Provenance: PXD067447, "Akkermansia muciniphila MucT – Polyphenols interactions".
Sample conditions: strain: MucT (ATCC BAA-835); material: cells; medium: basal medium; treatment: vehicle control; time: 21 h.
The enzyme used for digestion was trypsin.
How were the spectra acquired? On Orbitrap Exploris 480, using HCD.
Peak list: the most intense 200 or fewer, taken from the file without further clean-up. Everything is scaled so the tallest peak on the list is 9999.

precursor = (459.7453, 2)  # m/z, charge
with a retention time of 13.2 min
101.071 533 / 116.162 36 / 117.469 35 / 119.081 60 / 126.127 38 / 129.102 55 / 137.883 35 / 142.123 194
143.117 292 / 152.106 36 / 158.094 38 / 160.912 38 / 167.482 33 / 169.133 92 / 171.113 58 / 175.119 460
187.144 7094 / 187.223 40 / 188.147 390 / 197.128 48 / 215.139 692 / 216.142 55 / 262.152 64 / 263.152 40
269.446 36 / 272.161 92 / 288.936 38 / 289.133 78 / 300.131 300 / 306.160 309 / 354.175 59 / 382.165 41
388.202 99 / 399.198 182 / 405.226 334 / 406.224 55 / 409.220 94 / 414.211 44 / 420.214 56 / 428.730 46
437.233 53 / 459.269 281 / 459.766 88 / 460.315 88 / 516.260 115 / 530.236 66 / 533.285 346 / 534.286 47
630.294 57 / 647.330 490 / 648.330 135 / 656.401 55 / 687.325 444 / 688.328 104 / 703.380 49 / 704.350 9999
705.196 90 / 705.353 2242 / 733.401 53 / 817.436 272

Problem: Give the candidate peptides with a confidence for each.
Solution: TIGNQVMR - high, 99%

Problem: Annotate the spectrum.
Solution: 175.119 y1 | 306.160 y2 | 405.226 y3 | 533.285 y4 | 647.330 y5 | 704.350 y6 | 817.436 y7 | 409.220 y7++ | 215.139 b2 | 272.161 b3 | 158.094 y1-NH3 | 289.133 y2-NH3 | 388.202 y3-NH3 | 516.260 y4-NH3 | 687.325 y6-NH3 | 197.128 b2-H2O | 187.144 a2 | 143.117 internal IG-CO | 171.113 internal IG | 300.131 internal GNQ | 399.198 internal GNQV | 101.071 imm. Q | 188.147 a2 M+1 | 216.142 b2 M+1 | 534.286 y4 M+1 | 648.330 y5 M+1 | 688.328 y6-NH3 M+1 | 705.353 y6 M+1

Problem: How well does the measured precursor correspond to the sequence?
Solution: The theoretical m/z is 459.7449, which gives an error of +0.8 ppm.

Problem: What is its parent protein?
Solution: alpha-L-fucosidase (Amuc_0392, B2UNB9), residues 458 to 465.